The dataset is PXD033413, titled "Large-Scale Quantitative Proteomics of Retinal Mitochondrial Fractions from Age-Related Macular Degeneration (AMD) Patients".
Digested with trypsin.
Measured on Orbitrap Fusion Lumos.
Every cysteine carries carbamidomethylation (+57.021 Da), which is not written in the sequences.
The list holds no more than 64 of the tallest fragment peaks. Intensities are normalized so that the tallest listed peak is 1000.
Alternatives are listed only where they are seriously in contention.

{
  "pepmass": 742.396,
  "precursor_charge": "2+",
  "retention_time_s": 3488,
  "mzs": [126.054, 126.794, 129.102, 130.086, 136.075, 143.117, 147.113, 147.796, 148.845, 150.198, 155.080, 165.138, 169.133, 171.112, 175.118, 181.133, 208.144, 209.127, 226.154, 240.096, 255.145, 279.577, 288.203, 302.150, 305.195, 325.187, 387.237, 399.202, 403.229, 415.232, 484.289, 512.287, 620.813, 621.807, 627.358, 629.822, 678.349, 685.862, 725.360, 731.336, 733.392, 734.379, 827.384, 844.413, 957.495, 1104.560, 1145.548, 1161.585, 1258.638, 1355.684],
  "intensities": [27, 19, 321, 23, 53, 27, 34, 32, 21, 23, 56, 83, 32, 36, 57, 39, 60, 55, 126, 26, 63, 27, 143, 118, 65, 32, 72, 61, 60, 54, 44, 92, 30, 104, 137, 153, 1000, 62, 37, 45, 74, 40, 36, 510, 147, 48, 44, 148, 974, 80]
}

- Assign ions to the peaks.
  {"288.203": "y2 +RL", "403.229": "y3 +D", "844.413": "y7", "957.495": "y8 +L", "1104.560": "y9 +F", "1161.585": "y10 +G", "1258.638": "y11 +P", "629.822": "y11^2", "1355.684": "y12 +P", "678.349": "y12^2", "226.154": "b2 +KP", "827.384": "y7-NH3", "620.813": "y11-H2O^2", "208.144": "b2-H2O", "209.127": "b2-NH3", "305.195": "b3-H2O", "733.392": "precursor-H2O^2", "155.080": "internal PG", "302.150": "internal PGF", "399.202": "internal PPGF", "415.232": "internal PGFL", "512.287": "internal PPGFL"}

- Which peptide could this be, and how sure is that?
  KPPGFLPTNEDRL [99%]